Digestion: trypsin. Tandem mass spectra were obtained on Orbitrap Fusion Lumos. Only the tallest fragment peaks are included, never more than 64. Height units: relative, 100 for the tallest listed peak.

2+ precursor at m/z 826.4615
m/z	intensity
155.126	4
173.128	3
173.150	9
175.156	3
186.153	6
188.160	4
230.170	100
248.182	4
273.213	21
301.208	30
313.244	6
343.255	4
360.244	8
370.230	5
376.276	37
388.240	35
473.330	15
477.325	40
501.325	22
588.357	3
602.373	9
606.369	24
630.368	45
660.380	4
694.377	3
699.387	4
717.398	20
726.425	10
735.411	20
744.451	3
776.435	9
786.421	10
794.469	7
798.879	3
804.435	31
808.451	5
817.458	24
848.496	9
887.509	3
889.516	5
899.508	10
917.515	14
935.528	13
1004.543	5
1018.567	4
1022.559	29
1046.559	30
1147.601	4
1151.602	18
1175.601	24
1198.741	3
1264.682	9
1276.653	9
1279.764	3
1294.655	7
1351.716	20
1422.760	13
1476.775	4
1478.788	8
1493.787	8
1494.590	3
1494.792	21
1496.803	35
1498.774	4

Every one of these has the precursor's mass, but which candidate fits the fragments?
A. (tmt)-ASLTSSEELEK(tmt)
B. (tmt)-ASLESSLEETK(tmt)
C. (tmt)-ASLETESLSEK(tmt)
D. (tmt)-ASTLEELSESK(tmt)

Chosen: B ((tmt)-ASLESSLEETK(tmt)).

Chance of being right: 0.99
What each peak is: 230.170 = tag ion, 273.213 = a1, 301.208 = b1, 360.244 = a2, 370.230 = b2-18, 376.276 = y1, 388.240 = b2, 473.330 = a3, 477.325 = y2, 501.325 = b3, 588.357 = y3-18, 602.373 = a4, 606.369 = y3, 630.368 = b4, 699.387 = b5-18, 717.398 = b5, 735.411 = y4, 776.435 = a6, 786.421 = b6-18, 804.435 = b6, 817.458 = parent-18^2+, 848.496 = y5, 889.516 = a7, 899.508 = b7-18, 917.515 = b7, 935.528 = y6, 1004.543 = y7-18, 1018.567 = a8, 1022.559 = y7, 1046.559 = b8, 1147.601 = a9, 1151.602 = y8, 1175.601 = b9, 1264.682 = y9, 1276.653 = b10, 1351.716 = y10